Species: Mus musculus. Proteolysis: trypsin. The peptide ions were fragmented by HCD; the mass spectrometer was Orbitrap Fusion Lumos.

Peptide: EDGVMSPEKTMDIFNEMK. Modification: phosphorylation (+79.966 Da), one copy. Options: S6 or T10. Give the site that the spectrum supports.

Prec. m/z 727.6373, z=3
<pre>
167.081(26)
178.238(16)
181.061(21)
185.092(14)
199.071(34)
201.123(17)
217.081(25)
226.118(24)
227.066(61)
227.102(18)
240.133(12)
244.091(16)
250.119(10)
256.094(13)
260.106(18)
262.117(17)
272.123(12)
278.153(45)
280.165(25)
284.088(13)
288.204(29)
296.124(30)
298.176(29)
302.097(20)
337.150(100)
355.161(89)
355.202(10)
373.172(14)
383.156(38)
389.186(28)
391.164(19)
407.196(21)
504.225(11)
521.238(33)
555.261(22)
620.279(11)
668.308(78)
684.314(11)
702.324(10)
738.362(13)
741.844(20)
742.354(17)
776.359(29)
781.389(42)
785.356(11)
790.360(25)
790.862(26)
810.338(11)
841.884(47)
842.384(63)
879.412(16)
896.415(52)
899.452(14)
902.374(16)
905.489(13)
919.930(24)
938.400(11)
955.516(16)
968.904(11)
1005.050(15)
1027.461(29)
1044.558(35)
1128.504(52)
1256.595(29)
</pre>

The modified residue is S6: EDGVMS[Phospho]PEKTMDIFNEMK. Placement on S6 fits y12++ at 741.844, y9 at 1128.504 and y10 at 1256.595; placement on T10 does not.

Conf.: near certain, 99%
Peak annotations:
ion	m/z
y2 +MK	278.153
y3 +E	407.196
y4 +N	521.238
y5 +F	668.308
y6 +I	781.389
y7 +D	896.415
y8 +M	1027.461
y9 +T	1128.504
y10 +K	1256.595
y12++ +PE	741.844
y16++	968.904
b3 +EDG	302.097
y3-H2O	389.186
y11-H2O++	684.314
y13-H3PO4++	776.359
y14-H3PO4++	841.884
y16-H3PO4++	919.930
b2-H2O	227.066
b3-H2O	284.088
b4-H2O	383.156
a2	217.081
int PE	227.102
int NE	244.091
int FN	262.117
int DGV	272.123
y14-H3PO4++ M+1	842.384